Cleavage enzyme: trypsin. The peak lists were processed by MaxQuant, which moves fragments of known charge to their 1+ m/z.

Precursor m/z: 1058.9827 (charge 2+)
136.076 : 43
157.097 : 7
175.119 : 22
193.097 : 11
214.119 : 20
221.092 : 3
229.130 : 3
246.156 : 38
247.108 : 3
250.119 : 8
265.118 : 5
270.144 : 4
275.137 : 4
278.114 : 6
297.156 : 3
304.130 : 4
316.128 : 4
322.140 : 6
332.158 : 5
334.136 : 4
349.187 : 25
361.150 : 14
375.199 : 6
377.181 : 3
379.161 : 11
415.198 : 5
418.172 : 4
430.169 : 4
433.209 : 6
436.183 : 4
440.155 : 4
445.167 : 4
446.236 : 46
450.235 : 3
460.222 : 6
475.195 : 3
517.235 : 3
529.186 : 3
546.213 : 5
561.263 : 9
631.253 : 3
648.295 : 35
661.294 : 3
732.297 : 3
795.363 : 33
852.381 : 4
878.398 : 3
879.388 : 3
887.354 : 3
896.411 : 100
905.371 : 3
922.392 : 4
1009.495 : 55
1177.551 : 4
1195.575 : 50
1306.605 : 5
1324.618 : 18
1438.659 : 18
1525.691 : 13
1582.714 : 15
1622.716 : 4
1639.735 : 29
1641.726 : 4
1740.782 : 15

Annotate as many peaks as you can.
ion	m/z
y8	896.41
y9	1009.50
y10	1195.58
y4	446.24
immonium Y	136.08
y2	246.16
y6	648.30
y7	795.36
y15	1639.74
a4	349.19
y1	175.12
b3	214.12
y11	1324.62
y12	1438.66
y16	1740.78
y14	1582.71
y13	1525.69
int(GY-CO)	193.10
int(GGYT)	379.16
y5	561.26
b2	157.10
int(GGY)	278.11
y3	375.20
int(GYT)	322.14
b5-H2O	460.22
int(YT)	265.12
y11-H2O	1306.61
b10	922.39
int(GYT-H2O)	304.13
y15-NH3	1622.72
int(NEW)	430.17
int(EW)	316.13
y8-H2O	878.40
b10-NH3	905.37
b4	377.18
int(GY)	221.09
b8-H2O	661.29
y8-NH3	879.39
y2-NH3	229.13
b6-H2O	517.24
int(YT-H2O)	247.11

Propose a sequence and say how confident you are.
VGGYTGGSNEWITFSDAEAR
Reliability: 99%
Competing matches: n/a

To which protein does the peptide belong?
Replication protein A subunit (SFRICE_006183, A0A2H1WY01, Spodoptera frugiperda), residues 416 to 435.